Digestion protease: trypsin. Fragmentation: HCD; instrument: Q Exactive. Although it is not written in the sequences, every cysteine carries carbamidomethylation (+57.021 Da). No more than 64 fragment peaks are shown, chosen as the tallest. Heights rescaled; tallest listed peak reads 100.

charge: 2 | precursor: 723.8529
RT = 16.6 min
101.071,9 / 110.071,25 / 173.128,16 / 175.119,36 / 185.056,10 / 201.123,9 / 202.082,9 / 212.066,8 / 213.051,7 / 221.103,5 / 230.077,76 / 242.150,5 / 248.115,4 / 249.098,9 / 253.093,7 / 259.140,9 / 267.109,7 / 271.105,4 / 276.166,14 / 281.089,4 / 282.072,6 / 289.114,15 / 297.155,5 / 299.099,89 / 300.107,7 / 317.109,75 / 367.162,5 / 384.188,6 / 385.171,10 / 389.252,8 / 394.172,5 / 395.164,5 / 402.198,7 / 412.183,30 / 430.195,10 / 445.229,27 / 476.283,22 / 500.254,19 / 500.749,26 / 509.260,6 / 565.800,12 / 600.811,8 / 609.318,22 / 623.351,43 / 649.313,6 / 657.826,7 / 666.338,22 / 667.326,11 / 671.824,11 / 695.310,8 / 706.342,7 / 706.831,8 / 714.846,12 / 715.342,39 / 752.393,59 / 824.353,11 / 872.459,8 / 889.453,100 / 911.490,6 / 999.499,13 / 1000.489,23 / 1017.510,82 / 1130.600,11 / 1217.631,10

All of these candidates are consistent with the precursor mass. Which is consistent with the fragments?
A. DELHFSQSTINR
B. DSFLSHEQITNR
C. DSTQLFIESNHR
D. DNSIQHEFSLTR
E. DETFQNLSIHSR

(D)

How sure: secure
Peak identities: 101.071 -> imm. Q | 110.071 -> imm. H | 173.128 -> internal SI-28 | 175.119 -> y1 | 201.123 -> internal SI | 202.082 -> a2 | 212.066 -> b2-18 | 213.051 -> b2-17 | 230.077 -> b2 | 242.150 -> internal IQ | 249.098 -> internal HE-18 | 259.140 -> y2-17 | 267.109 -> internal HE | 276.166 -> y2 | 289.114 -> a3 | 299.099 -> b3-18 | 317.109 -> b3 | 389.252 -> y3 | 402.198 -> a4 | 412.183 -> b4-18 | 430.195 -> b4 | 445.229 -> y7^2 | 476.283 -> y4 | 500.254 -> y8-18^2 | 500.749 -> y8-17^2 | 509.260 -> y8^2 | 565.800 -> y9^2 | 609.318 -> y10^2 | 623.351 -> y5 | 657.826 -> y11-17^2 | 666.338 -> y11^2 | 695.310 -> b6 | 714.846 -> precursor-18^2 | 715.342 -> precursor-17^2 | 752.393 -> y6 | 824.353 -> b7 | 889.453 -> y7 | 999.499 -> y8-18 | 1000.489 -> y8-17 | 1017.510 -> y8 | 1130.600 -> y9 | 1217.631 -> y10